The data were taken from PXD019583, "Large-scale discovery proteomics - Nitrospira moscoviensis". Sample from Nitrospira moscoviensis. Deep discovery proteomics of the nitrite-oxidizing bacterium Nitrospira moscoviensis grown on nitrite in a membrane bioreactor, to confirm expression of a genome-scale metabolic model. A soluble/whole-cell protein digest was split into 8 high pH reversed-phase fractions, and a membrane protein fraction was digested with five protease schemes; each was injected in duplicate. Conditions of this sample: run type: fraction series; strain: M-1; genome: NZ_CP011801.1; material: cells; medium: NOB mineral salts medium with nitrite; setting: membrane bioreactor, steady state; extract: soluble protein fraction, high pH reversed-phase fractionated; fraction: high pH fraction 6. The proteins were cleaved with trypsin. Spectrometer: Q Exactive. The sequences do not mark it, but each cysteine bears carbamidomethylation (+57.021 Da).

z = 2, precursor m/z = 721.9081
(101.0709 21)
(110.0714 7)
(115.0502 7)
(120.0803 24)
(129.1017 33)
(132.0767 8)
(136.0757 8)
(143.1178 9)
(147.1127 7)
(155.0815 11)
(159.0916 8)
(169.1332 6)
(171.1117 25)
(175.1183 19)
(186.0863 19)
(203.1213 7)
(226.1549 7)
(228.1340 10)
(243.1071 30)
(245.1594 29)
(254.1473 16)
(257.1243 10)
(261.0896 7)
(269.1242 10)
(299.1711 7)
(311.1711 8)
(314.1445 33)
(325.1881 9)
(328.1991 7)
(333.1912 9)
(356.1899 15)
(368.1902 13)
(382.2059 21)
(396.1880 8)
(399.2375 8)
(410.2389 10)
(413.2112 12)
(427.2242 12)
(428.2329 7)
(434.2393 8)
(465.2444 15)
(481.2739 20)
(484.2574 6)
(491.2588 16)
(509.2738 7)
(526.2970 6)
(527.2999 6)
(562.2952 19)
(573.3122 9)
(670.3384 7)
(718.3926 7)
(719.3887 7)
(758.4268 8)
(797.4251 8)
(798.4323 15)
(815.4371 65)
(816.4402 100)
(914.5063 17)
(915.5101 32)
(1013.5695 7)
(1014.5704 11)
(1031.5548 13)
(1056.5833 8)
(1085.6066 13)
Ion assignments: 175.1183 = y1 +R | 413.2112 = b7-H2O++ | 203.1213 = a2 | 101.0709 = imm Q
Peptide matches: {"VMRDEVLLQLAR": "60%"}
Probable co-eluting peptide: LGGQAVVPGVAGTWK, 2+, precursor 720.40. Ions: 147.1127 = y1 | 171.1117 = b2 | 228.1340 = b3 | 333.1912 = y2 | 356.1899 = b4 | 434.2393 = y3 | 491.2588 = y4 | 526.2970 = b6 | 562.2952 = y5 | 718.3926 = y7 | 815.4371 = y8 | 914.5063 = y9